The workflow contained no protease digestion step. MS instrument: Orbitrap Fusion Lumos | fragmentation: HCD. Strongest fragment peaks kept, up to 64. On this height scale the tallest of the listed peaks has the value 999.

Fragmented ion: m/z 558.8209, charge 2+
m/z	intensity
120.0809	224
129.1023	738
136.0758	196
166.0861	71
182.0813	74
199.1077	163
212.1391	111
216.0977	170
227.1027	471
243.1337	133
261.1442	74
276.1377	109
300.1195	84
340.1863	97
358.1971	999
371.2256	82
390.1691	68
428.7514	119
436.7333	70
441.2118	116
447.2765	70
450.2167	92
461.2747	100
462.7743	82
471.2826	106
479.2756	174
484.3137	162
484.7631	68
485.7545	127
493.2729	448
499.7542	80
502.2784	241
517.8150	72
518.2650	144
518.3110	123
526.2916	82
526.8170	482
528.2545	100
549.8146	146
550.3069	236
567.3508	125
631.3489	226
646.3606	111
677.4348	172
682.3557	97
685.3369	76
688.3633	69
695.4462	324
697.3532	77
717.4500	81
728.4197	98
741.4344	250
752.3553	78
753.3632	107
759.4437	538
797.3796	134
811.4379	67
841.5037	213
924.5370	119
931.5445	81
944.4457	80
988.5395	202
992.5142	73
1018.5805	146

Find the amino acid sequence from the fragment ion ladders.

Precursor neutral mass is 1115.627 Da (m/z 558.8209, charge state 2+).

y ions: C-terminus first, starting mass water plus a proton (19.018):
y2 261.1442: +242.1264 = a gap that fits E + L/I, or K + N (order open)
y3 358.1971: +97.0529 = P
y4 471.2826: +113.0855 = L/I
y6 728.4197: +257.1371 = a gap that fits E + K, or R + T (order open)
y7 841.5037: +113.0840 = L/I
y8 988.5395: +147.0358 = M(+15.99)
The gap from the last y ion to the whole peptide (MH+) is 128.10, which corresponds to K

b-ion ladder, read starting at the N-terminus, from a single proton (1.007):
b2 276.1377: +275.1304 = a gap that fits F + Q, or K + M(+15.99) (order open)
b4 518.2650: +242.1273 = a gap that fits E + L/I, or K + N (order open)
b5 646.3606: +128.0956 = K
b6 759.4437: +113.0831 = L/I
Last b -> MH+ - H2O (whole peptide): 339.18 = unidentified residues

Joining the ladders at b 518.2650 and y 728.4197: 129.04 = E

Putting the steps together: KM[Oxidation]LEKLP<242.1264>. This is not a full sequence. L is written for L/I.

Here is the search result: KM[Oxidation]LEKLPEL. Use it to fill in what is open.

242.1264 Da is EL, whose residues add up to 242.127.
Its calculated mass is 1115.626 Da, and the precursor gives 1115.627.

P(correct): 99%
Matched peaks:
212.1391  b2-CH4SO
243.1337  y2-H2O
261.1442  y2
276.1377  b2
340.1863  y3-H2O
358.1971  y3
390.1691  int. M[Oxidation]LE
428.7514  b7 2+
471.2826  y4
484.3137  int. LEKL
484.7631  b8-NH3 2+
493.2729  b8 2+
518.2650  b4
549.8146  p-H2O 2+
550.3069  p-NH3 2+
646.3606  b5
695.4462  b6-CH4SO
728.4197  y6
741.4344  b6-H2O
759.4437  b6
841.5037  y7
924.5370  y8-CH4SO
988.5395  y8